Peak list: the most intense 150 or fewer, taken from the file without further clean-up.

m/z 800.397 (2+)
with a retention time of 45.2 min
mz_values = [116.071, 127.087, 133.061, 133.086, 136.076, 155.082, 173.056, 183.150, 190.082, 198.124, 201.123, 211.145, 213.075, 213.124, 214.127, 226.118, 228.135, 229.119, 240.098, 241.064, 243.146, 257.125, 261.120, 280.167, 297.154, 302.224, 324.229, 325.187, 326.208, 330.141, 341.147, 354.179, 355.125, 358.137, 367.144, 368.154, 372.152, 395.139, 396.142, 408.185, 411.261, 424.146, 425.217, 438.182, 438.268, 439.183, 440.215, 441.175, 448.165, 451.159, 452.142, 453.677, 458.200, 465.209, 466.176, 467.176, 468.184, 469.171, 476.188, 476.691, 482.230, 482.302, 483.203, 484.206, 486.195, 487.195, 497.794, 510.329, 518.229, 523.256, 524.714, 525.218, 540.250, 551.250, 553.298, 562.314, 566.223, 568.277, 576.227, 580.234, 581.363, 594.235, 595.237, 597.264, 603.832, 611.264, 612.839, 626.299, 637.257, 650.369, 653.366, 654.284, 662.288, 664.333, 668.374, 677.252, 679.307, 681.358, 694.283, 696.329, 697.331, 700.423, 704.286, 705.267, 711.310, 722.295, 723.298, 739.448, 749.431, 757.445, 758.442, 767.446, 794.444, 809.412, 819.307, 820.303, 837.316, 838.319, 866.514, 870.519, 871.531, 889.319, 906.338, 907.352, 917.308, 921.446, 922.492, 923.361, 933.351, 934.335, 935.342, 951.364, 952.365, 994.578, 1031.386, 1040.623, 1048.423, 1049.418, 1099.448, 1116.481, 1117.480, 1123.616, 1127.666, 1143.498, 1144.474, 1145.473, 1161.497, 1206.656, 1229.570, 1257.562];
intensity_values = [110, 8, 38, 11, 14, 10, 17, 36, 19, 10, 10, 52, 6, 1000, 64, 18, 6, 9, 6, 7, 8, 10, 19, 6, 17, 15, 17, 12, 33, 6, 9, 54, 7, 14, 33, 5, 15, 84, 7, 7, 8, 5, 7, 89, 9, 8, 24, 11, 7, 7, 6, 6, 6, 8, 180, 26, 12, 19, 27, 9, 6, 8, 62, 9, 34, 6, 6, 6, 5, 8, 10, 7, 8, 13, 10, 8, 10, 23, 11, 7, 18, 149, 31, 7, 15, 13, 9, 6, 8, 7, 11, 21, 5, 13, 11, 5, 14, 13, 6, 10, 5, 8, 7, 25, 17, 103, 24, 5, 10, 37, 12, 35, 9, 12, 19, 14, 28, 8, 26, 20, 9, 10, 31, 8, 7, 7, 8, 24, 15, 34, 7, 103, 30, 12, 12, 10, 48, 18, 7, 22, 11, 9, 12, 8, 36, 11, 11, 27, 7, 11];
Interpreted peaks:
116.071 → y1
213.124 → y2
326.208 → y3
241.064 → b2
395.139 → b4
466.176 → b5
594.235 → b6
722.295 → b7
837.316 → b8
951.364 → b9
1048.423 → b10
1161.497 → b11
448.165 → b5-H2O
576.227 → b6-H2O
704.286 → b7-H2O
705.267 → b7-NH3
819.307 → b8-H2O
933.351 → b9-H2O
934.335 → b9-NH3
1031.386 → b10-NH3
1143.498 → b11-H2O
1144.474 → b11-NH3
1257.562 → b12-NH3
367.144 → a4
438.182 → a5
127.087 → internal PG-CO
155.082 → internal PG
183.150 → internal PL-CO
211.145 → internal PL
226.118 → internal GPA
257.125 → internal QQ
297.154 → internal PAQ
324.229 → internal PLI
325.187 → internal NPL
354.179 → internal GPAQ
358.137 → internal QDN
372.152 → internal QQD
425.217 → internal PAQQ
440.215 → internal DNPL
486.195 → internal QQDN
654.284 → internal PAQQDN
214.127 → y2 iso1
396.142 → b4 iso1
439.183 → a5 iso1
467.176 → b5 iso1
468.184 → b5 iso2
487.195 → internal QQDN iso1
595.237 → b6 iso1
723.298 → b7 iso1
820.303 → b8-H2O iso1
838.319 → b8 iso1
935.342 → b9-NH3 iso1
952.365 → b9 iso1
1049.418 → b10 iso1
1145.473 → b11-NH3 iso1
Possible peptides: {"C(+39.99)PGPAQQDNPLILPP": "leaning"}
Observed mass: 1598.779 Da

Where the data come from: Derived from Ursus arctos arctos. EDTA plasma denatured with deoxycholate, reduced, alkylated, 50K MWCO filtration, permeate trypsin digested, StageTip desalted; nanoLC (C18, 60 min gradient) Q Exactive HF, data-dependent top-20 HCD, positive mode. Sample conditions: material: blood plasma (EDTA); extract: 50K MWCO filter permeate. The protease here was trypsin. Fragmentation: HCD; instrument: Q Exactive HF.